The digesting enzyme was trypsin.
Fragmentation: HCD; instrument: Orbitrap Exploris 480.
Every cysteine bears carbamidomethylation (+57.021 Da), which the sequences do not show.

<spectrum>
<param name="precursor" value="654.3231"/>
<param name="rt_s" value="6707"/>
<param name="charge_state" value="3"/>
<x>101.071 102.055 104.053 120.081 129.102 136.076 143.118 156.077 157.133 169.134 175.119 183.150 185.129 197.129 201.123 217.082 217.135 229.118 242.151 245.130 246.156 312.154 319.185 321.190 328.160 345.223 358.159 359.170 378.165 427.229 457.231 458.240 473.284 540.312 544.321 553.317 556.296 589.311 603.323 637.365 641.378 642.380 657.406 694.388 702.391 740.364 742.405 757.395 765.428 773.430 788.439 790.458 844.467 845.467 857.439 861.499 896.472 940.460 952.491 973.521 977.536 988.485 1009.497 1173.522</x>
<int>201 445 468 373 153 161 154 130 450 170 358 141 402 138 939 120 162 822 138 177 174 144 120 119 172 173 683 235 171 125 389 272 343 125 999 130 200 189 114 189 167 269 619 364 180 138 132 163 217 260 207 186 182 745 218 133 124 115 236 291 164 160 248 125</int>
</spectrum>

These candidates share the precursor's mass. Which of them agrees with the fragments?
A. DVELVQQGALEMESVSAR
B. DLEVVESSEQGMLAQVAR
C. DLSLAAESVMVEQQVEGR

Candidate B.

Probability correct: 99%
Fragment annotation: imm. Q 101.071, imm. E 102.055, imm. M 104.053, int LA-CO 157.133, y1 175.119, int LA 185.129, a2 201.123, int ES 217.082, int ML-CO 217.135, b2 229.118, int ML 245.130, y2 246.156, y3 345.223, b3 358.159, b4 457.231, y4 473.284, y5 544.321, b5 556.296, y6 657.406, y7 788.439, y8 845.467, y9 973.521, b11 1173.522
Apparently also in the isolation window: KALAETAGDMEAAIDWLR (3+, m/z 654.33): y4 589.311, y5 702.391, b8 742.405, y6 773.430, y7 844.467, b9 857.439